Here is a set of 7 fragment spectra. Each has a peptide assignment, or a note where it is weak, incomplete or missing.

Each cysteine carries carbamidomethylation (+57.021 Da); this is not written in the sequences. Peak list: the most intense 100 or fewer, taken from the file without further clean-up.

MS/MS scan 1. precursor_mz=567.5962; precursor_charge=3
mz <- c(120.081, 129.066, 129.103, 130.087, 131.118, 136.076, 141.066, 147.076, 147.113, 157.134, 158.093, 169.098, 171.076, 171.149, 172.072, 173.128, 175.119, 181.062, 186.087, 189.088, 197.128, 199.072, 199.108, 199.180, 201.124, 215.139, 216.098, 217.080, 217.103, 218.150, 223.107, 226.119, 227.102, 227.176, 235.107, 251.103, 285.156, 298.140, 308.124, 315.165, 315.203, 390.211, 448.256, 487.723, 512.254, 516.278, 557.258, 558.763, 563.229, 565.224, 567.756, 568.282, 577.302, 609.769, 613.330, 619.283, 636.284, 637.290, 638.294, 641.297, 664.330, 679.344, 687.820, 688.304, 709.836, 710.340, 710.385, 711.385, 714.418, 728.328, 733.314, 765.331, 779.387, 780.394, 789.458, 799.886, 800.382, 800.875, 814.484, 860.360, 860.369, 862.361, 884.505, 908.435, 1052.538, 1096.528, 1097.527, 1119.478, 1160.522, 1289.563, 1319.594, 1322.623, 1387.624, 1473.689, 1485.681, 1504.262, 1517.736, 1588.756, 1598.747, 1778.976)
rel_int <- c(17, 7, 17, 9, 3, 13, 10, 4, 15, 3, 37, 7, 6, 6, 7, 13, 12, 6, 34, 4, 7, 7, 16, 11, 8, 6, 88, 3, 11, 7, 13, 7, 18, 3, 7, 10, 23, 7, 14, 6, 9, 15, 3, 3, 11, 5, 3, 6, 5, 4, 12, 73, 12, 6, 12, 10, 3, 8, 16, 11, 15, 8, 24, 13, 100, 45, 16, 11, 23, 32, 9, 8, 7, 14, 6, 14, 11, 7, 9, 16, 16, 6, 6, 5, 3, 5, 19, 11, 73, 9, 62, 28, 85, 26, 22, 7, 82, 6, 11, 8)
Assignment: TNVPEPAELSEFM(+15.99)AK with a sodium ion in place of a proton (+21.982 Da); the site is not settled
Estimated probability: 0.90
Peak labels:
120.081 → immonium F
129.103 → y1-H2O
130.087 → y1-NH3
147.113 → y1
199.072 → b2-NH3
201.124 → y2-NH3
216.098 → b2
217.103 → b2 iso1
218.150 → y2
298.140 → b3-NH3
315.165 → b3
448.256 → y4-CH4SO
487.723 → y8-H2O^2+
512.254 → y4
636.284 → y11-H2O^2+
641.297 → y5
664.330 → y6-CH4SO
728.328 → y6
860.369 → b8
1096.528 → y10-CH4SO
1160.522 → y10
1289.563 → y11
1319.594 → b12-NH3
1322.623 → y12-CH4SO
1485.681 → y13

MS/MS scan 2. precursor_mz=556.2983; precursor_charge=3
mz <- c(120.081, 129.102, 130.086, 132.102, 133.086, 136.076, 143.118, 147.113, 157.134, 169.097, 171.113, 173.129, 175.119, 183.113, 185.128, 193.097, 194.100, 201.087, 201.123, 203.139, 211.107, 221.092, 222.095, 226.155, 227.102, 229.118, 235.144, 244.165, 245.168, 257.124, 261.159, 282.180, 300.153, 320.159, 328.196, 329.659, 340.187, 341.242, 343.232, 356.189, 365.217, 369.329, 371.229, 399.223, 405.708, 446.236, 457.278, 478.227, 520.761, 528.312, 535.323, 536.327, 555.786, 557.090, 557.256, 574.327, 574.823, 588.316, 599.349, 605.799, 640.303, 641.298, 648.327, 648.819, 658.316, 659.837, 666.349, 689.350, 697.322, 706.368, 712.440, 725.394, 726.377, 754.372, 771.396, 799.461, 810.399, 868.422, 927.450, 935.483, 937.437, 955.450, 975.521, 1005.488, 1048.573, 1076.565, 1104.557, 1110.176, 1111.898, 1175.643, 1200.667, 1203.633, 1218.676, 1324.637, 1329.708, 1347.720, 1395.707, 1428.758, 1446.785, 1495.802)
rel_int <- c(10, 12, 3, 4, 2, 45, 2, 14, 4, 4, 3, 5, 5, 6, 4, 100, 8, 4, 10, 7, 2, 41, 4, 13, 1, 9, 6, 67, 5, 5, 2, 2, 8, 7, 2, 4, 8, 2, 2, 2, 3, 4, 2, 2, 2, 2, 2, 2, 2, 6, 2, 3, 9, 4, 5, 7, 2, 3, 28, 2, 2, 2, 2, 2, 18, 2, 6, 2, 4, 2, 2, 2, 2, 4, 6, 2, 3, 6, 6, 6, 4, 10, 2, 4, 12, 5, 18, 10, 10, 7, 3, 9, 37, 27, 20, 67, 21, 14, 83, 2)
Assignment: none found

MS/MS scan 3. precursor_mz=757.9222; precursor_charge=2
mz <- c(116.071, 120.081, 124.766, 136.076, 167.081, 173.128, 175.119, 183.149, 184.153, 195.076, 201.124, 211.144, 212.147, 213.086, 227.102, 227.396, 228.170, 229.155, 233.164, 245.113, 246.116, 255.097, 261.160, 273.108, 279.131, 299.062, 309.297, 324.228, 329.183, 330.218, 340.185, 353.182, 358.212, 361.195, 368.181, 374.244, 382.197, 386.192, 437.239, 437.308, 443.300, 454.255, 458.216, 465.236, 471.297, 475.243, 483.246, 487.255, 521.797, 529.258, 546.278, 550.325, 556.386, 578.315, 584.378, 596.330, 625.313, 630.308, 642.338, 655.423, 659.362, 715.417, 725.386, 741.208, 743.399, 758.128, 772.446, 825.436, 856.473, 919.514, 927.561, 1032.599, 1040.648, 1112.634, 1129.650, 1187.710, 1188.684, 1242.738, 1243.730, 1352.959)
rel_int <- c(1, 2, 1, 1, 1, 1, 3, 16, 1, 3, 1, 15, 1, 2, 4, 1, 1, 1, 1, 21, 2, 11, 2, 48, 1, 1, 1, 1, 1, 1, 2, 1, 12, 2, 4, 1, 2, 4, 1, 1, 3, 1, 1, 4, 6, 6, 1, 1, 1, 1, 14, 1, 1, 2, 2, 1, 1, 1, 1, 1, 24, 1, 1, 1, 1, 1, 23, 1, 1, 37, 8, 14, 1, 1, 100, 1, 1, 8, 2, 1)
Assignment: E(+14.02)ELPLFILANWR
Estimated probability: 0.45
Also possible: EE(+14.02)LPLFILANWR 0.45
Peak labels (top candidate):
116.071 → a1
120.081 → immonium F
175.119 → y1
183.149 → int(LP-CO)
184.153 → int(LP-CO) iso1
211.144 → int(LP)
212.147 → int(LP) iso1
233.164 → int(LF-CO)
245.113 → a2
246.116 → a2 iso1
255.097 → b2-H2O
261.160 → int(LF)
273.108 → b2
324.228 → int(LPL)
340.185 → int(ELP)
358.212 → int(PLF)
361.195 → y2
368.181 → b3-H2O
374.244 → int(LFI)
386.192 → b3
458.216 → y3-NH3
465.236 → b4-H2O
471.297 → int(LPLF)
475.243 → y3
483.246 → b4
546.278 → y4
578.315 → b5-H2O
584.378 → int(PLFIL)
596.330 → b5
642.338 → y5-NH3
659.362 → y5
725.386 → b6-H2O
743.399 → b6
772.446 → y6
856.473 → b7
919.514 → y7
1032.599 → y8
1112.634 → y9-NH3
1129.650 → y9
1242.738 → y10

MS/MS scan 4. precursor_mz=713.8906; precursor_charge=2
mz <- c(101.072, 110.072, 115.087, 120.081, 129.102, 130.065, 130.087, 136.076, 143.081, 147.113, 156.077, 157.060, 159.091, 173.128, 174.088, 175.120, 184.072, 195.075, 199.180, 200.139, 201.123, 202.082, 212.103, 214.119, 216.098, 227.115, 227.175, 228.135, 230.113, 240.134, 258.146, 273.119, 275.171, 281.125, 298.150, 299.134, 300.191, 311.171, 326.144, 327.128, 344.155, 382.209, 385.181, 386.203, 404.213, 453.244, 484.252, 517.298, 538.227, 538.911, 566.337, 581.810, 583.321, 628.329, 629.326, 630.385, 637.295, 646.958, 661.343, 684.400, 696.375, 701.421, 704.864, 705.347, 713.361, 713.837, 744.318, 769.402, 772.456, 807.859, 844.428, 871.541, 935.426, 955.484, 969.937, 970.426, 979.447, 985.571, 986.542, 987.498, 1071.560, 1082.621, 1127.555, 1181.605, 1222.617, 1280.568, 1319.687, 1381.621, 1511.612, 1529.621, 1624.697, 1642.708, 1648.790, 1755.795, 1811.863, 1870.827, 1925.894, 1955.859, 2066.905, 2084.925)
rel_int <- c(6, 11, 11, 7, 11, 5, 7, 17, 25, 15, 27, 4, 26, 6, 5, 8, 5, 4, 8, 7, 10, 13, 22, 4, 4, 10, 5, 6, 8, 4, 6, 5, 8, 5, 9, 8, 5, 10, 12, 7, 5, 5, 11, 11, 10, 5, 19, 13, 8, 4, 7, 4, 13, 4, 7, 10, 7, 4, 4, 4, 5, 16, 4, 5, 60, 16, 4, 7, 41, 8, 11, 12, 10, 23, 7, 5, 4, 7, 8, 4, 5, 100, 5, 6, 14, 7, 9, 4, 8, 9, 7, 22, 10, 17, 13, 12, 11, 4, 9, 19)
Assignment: AASNPNVAALIEQK picked at isotope +1
Estimated probability: 0.99
Peak labels:
101.072 → immonium Q
115.087 → a2
129.102 → y1-H2O
130.087 → y1-NH3
143.081 → b2
147.113 → y1
212.103 → b3-H2O
230.113 → b3
258.146 → y2-NH3
273.119 → int(ASN)
275.171 → y2
281.125 → int(SNP-H2O)
299.134 → int(SNP)
311.171 → int(PNV)
326.144 → b4-H2O
327.128 → b4-NH3
344.155 → b4
382.209 → int(PNVA)
386.203 → y3-H2O
404.213 → y3
453.244 → int(PNVAA)
517.298 → y4
538.227 → b6-NH3
630.385 → y5
637.295 → b7-NH3
684.400 → y6-NH3
701.421 → y6
772.456 → y7
985.571 → y9
1082.621 → y10

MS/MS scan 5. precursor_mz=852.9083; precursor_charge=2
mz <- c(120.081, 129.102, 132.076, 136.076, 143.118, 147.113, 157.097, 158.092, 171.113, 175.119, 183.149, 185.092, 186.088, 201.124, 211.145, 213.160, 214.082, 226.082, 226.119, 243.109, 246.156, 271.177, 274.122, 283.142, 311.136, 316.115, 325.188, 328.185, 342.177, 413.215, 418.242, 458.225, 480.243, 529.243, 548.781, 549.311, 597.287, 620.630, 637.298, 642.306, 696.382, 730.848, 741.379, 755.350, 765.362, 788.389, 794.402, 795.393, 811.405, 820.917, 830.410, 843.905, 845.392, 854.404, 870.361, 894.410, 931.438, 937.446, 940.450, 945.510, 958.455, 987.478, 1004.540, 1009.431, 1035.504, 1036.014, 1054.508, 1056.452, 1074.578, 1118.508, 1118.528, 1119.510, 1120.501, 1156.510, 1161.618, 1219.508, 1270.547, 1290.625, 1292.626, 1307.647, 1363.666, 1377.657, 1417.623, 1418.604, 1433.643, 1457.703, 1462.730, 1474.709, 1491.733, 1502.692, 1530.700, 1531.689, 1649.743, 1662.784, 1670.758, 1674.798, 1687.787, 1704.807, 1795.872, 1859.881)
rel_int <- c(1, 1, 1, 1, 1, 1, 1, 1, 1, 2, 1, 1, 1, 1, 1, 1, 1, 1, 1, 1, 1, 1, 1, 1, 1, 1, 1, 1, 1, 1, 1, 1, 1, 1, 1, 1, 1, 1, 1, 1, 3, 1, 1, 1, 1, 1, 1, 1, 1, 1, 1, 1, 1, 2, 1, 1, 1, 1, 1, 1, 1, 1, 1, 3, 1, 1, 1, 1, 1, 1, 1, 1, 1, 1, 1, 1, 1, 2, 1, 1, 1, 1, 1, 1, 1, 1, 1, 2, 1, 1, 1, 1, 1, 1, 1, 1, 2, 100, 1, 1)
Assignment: (+27.99)-GQPSPNREDFNFLR
Estimated probability: 0.35
Peak labels:
120.081 → immonium F
158.092 → y1-NH3
175.119 → y1
186.088 → a2
214.082 → b2
271.177 → y2-NH3
283.142 → a3
311.136 → b3
418.242 → y3-NH3
548.781 → y8^2+
549.311 → y4
597.287 → y9-NH3^2+
696.382 → y5
765.362 → b7
811.405 → y6
843.905 → prec-H2O^2+
894.410 → b8
940.450 → y7
1009.431 → b9
1156.510 → b10
1270.547 → b11
1290.625 → y10-NH3
1307.647 → y10
1377.657 → y11-NH3
1417.623 → b12
1474.709 → y12-NH3
1491.733 → y12
1530.700 → b13
1704.807 → prec

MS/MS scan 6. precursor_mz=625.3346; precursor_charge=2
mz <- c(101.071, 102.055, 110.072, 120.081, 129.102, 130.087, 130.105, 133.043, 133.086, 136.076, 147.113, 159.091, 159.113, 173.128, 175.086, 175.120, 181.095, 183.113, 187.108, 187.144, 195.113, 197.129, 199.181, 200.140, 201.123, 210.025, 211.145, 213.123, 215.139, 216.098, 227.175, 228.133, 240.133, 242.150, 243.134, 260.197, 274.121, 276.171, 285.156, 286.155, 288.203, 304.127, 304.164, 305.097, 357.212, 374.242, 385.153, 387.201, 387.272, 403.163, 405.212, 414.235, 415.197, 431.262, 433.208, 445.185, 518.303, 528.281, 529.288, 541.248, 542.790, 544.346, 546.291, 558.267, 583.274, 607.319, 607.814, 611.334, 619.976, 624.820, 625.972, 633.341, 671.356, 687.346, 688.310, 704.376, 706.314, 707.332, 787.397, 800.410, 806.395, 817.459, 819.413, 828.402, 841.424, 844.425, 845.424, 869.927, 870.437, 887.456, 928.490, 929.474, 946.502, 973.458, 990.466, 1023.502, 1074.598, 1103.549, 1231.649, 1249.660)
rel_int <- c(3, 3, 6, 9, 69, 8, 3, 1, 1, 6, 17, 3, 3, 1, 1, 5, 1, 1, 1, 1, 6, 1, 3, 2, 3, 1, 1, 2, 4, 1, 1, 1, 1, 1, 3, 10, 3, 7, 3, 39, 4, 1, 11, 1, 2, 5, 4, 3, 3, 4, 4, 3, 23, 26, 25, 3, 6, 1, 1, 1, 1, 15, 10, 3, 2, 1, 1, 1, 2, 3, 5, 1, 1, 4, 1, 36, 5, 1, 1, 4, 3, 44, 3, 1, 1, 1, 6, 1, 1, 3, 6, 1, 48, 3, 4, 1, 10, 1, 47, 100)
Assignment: (+27.99)-FKELCIGNLK
Estimated probability: 0.45
Also possible: (+27.99)-FKELCLGNLK 0.45
Peak labels (top candidate):
102.055 → immonium E
120.081 → immonium F
129.102 → y1-H2O
130.087 → y1-NH3
130.105 → y1-H2O iso1
133.043 → immonium C(cam)
147.113 → y1
200.140 → int(NL-CO)
215.139 → int(EL-CO)
228.133 → int(NL)
243.134 → int(EL)
260.197 → y2
274.121 → int(LC)
276.171 → a2
285.156 → int(IGN)
286.155 → b2-H2O
304.164 → b2
357.212 → y3-NH3
374.242 → y3
385.153 → int(ELC-H2O)
403.163 → int(ELC)
405.212 → a3
414.235 → y4-NH3
415.197 → b3-H2O
431.262 → y4
433.208 → b3
445.185 → int(CIGN)
528.281 → b4-H2O
529.288 → y9-NH3^2+
544.346 → y5
546.291 → b4
687.346 → y6-NH3
688.310 → b5-H2O
704.376 → y6
817.459 → y7
819.413 → b6
928.490 → y8-H2O
929.474 → y8-NH3
946.502 → y8
990.466 → b8
1074.598 → y9
1103.549 → b9
1249.660 → prec

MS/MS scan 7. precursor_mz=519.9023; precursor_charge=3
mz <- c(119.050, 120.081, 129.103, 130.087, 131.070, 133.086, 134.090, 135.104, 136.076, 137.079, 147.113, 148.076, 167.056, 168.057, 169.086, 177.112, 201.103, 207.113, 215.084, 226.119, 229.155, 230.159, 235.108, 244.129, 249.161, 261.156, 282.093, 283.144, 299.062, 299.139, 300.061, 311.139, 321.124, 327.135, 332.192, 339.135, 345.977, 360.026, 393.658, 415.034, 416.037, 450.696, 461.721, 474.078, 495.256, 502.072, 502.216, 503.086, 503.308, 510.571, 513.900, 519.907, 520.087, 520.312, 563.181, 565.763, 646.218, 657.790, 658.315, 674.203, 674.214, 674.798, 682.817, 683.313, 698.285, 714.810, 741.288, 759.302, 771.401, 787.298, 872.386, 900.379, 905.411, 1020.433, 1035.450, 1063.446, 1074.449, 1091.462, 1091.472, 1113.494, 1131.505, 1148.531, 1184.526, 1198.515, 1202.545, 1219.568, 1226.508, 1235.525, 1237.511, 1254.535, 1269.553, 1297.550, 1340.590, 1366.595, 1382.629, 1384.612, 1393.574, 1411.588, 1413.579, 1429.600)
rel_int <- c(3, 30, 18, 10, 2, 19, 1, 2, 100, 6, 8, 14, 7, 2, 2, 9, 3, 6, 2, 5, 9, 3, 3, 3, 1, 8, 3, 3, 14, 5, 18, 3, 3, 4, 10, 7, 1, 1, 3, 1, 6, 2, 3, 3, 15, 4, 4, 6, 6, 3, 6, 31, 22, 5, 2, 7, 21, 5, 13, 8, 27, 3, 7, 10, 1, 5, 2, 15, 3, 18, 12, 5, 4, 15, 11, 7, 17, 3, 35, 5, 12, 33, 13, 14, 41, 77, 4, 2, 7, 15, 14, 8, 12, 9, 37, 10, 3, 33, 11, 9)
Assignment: none found

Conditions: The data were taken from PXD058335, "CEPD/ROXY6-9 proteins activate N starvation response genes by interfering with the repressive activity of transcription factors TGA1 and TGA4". In terms of species, the sample is from Arabidopsis thaliana. Roots labeled with 150 µM biotin for 1 h; streptavidin bead enrichment of biotinylated proteins, SDS-PAGE in-gel trypsin digest, C18 StageTip cleanup; nanoLC-MS/MS on Q Exactive HF, DDA top10 HCD. Proteolysis was carried out with trypsin. Note that the instrument was Q Exactive HF. Note that fragments of known charge are reported as if singly charged.